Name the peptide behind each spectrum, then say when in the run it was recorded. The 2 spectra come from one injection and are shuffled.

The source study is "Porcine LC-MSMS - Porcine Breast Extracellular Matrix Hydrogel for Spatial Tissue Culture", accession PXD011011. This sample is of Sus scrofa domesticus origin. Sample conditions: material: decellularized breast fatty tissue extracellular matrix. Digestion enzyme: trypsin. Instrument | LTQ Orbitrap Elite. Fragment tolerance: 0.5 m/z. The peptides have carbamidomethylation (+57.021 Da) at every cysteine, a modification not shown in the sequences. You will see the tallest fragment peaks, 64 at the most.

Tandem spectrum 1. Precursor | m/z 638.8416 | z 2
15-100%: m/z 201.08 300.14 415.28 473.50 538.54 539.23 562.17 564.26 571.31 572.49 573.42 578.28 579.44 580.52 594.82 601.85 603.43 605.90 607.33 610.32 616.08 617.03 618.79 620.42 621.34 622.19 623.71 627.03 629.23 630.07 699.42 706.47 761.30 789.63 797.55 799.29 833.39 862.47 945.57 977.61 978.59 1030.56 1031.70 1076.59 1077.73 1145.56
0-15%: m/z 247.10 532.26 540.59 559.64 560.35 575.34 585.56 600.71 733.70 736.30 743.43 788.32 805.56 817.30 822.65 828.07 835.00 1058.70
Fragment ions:
  201.08 b_2
  247.10 y_2
  300.14 b_3
  415.28 b_4
  560.35 b_5-H2O
  571.31 y_5
  573.42 b_10++
  578.28 b_5
  579.44 b_5 iso1
  630.07 precursor-H2O++
  699.42 y_6
  706.47 b_6
  862.47 y_7
  977.61 y_8
  978.59 y_8 iso1
  1030.56 b_9
  1031.70 b_9 iso1
  1076.59 y_9
  1077.73 y_9 iso1
  1145.56 b_10
Proposed sequence: SIVDYKPNLDL 99%
RT (min): 125.0

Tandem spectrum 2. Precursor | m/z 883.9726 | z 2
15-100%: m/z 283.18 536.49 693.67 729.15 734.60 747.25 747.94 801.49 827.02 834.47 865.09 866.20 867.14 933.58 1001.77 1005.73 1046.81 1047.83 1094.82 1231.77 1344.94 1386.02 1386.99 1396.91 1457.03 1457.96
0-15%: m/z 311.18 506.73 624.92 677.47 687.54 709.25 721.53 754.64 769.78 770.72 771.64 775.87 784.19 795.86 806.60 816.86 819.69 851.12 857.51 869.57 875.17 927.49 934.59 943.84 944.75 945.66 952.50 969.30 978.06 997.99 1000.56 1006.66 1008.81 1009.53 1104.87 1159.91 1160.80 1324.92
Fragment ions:
  283.18 a_2
  311.18 b_2
  536.49 y_4
  693.67 y_11++
  721.53 b_6
  729.15 y_12++
  770.72 y_6
  834.47 b_7
  875.17 precursor-H2O++
  933.58 y_7
  934.59 y_7 iso1
  1046.81 y_8
  1047.83 y_8 iso1
  1159.91 y_9
  1160.80 b_9
  1231.77 b_10
  1344.94 b_11
  1386.02 y_11
  1386.99 y_11 iso1
  1457.03 y_12
  1457.96 b_12
Proposed sequence: FYAPELLYYAIIYK 99%
RT (min): 174.5